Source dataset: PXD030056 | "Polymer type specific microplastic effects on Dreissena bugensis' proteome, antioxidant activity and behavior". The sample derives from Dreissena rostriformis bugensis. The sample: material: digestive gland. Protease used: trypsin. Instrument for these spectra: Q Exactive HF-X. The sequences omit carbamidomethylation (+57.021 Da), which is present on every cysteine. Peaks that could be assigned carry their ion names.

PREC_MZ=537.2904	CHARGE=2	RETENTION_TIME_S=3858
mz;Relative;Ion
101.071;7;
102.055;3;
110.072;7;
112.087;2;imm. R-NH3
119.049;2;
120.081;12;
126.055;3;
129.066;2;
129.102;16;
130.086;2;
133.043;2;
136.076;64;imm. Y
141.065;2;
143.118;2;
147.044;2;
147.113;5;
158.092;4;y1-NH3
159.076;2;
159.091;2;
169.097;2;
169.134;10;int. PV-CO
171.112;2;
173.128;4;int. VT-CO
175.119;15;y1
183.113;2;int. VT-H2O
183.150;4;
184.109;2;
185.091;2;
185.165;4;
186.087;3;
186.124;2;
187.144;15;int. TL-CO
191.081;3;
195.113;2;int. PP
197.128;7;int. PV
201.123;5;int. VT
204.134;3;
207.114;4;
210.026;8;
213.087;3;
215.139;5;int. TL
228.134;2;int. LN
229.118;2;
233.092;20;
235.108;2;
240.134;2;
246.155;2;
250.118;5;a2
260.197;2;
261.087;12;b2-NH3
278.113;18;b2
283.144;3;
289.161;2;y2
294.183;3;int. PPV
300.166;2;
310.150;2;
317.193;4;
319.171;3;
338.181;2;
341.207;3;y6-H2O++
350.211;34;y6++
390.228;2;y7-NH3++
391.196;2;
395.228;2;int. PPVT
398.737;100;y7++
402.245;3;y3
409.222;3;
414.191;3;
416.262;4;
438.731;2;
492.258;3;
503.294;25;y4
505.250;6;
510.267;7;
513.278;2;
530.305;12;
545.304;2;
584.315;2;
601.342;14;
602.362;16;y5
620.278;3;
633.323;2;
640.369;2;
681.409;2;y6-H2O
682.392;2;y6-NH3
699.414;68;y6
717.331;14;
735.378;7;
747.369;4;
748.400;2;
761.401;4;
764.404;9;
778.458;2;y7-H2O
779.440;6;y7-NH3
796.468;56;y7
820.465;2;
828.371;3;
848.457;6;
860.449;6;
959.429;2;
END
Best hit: YNPPVTLNR
Confidence: 0.99
PTMs: none | Molecular formula: C48H76N14O14 | Calculated monoisotopic mass: 1072.5665 Da | Explained intensity: 64% | Protein: Uncharacterized protein (DPMN_101636, A0A9D4RA92) | Measured neutral mass: 1072.566 Da | Order not shown by the fragments: Y1-N2